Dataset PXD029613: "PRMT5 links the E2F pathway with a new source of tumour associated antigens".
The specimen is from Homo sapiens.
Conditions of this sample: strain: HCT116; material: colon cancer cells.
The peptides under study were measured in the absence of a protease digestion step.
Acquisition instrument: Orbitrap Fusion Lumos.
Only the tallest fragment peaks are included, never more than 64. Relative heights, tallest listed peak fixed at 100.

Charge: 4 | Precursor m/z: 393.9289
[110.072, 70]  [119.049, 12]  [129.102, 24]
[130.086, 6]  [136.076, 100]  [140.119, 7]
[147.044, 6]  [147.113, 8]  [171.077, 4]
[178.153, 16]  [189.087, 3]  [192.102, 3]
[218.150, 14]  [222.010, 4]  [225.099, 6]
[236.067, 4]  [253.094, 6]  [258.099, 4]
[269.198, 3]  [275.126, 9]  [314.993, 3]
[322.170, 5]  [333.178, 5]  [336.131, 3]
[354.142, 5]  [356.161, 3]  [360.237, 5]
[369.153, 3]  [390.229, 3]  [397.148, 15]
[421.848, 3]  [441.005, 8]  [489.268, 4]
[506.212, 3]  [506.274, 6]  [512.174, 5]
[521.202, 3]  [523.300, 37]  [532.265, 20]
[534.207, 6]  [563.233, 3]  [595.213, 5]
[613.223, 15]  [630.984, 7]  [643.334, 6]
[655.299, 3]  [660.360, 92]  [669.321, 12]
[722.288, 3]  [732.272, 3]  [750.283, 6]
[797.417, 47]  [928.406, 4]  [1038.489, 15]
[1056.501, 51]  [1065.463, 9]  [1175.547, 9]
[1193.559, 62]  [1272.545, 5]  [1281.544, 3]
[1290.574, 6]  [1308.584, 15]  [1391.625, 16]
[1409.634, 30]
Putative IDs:
  YTDHGSDHHYRGK, 99%
PTMs: none; Calculated mass: 1571.6866 Da; Intensity explained: 74%; Bonds covered: 9 of 12; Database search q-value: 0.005; Protein: RNA-binding protein 7 (RBM7, Q9Y580); Measured neutral mass: 1571.686 Da; Order not shown by the fragments: G5-D7, R11-G12
Peaks accounted for: 110.072 imm(H) | 129.102 y_1-18 | 130.086 y_1-17 | 136.076 imm(Y) | 147.113 y_1 | 225.099 int(DH-28) | 253.094 int(DH) | 275.126 int(HH) | 322.170 y_5-17^2 | 336.131 int(TDH-18) | 354.142 int(TDH) | 360.237 y_3 | 397.148 int(DHGS) | 506.274 y_4-17 | 523.300 y_4 | 643.334 y_5-17 | 660.360 y_5 | 797.417 y_6 | 1038.489 y_9-18 | 1056.501 y_9 | 1175.547 y_10-18 | 1193.559 y_10 | 1290.574 y_11-18 | 1308.584 y_11 | 1391.625 y_12-18 | 1409.634 y_12